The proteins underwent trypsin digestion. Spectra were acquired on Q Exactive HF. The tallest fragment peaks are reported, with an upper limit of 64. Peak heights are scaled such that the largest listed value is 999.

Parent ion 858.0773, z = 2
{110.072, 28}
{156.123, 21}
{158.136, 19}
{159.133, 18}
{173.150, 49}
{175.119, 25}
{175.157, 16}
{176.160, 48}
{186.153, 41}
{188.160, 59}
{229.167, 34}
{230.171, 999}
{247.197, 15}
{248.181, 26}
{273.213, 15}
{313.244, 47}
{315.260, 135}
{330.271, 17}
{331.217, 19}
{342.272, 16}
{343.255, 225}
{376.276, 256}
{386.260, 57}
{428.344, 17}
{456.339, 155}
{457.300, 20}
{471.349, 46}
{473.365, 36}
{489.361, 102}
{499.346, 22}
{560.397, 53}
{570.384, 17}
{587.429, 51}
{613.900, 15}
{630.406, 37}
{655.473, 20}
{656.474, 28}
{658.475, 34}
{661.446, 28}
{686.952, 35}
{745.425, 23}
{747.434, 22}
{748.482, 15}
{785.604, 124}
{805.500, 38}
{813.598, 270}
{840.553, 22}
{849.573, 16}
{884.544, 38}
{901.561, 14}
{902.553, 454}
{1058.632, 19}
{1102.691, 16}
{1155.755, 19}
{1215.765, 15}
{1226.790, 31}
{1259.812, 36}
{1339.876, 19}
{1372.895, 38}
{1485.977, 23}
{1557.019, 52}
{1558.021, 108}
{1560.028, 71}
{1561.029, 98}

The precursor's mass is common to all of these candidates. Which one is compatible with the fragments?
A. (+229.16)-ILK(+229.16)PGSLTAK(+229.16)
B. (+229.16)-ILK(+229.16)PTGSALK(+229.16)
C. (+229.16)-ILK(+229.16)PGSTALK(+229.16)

C, (+229.16)-ILK(+229.16)PGSTALK(+229.16).

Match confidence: 0.99
Assignments:
whole tag	230.171
a1	315.260
b1	343.255
y1	376.276
a2	428.344
b2	456.339
y2-H2O	471.349
y2	489.361
y3	560.397
b8^2	613.900
y8^2	630.406
y4	661.446
y9^2	686.952
y5	748.482
a3	785.604
y6	805.500
b3	813.598
y7-H2O	884.544
y7	902.553
b7	1155.755
b8	1226.790
y8	1259.812
b9	1339.876
y9	1372.895